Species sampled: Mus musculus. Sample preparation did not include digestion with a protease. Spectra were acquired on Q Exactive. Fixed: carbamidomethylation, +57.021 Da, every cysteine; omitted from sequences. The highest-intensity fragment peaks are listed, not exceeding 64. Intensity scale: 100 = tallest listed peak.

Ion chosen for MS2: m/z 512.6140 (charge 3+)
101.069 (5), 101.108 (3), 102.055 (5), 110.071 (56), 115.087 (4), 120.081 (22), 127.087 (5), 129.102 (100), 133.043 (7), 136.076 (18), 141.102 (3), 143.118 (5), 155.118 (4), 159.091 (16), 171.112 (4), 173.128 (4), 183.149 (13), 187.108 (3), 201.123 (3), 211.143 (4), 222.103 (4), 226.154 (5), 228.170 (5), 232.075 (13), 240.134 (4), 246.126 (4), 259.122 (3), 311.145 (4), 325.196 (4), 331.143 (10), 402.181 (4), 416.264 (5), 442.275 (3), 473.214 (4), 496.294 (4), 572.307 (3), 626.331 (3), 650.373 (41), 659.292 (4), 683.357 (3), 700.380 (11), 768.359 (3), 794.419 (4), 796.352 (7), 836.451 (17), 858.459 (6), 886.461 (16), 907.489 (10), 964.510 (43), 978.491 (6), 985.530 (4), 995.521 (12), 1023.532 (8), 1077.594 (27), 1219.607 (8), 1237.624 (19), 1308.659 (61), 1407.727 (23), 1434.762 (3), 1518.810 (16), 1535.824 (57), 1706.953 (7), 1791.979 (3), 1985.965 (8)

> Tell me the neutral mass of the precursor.
From (m/z − 1.00728) × 3 we get 1534.820 Da.

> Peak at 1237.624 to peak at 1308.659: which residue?
The separation is 71.035, consistent with alanine (A) at residue mass 71.037.

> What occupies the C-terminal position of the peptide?
Alanine, written A.

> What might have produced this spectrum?
- KVACIGAWHPARVA - 99%

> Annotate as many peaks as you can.
ion	m/z
a1+	101.108
H immonium	110.071
C(cam) immonium	133.043
b3-H2O++	141.102
W immonium	159.091
y2-H2O+	171.112
b2-NH3+	211.143
b2+	228.170
int AC	232.075
int PAR	325.196
int VAC	331.143
int ACIG	402.181
y4+	416.264
y6+	650.373
b7-NH3+	683.357
b7+	700.380
y7+	836.451
a8+	858.459
b8+	886.461
y8+	907.489
y9+	964.510
y10+	1077.594
y11+	1237.624
y12+	1308.659
y13+	1407.727
prec+	1535.824

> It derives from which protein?
Large ribosomal subunit protein uL3 (Rpl3, P27659), residues 250 to 263.

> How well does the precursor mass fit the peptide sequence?
The m/z should be 512.6136 in theory, so the error is +0.7 ppm.

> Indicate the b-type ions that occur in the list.
b2, b7 and b8.

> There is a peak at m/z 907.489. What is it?
What appears at m/z 907.489 is y8+, namely the last 8 residues (AWHPARVA), charge 1+.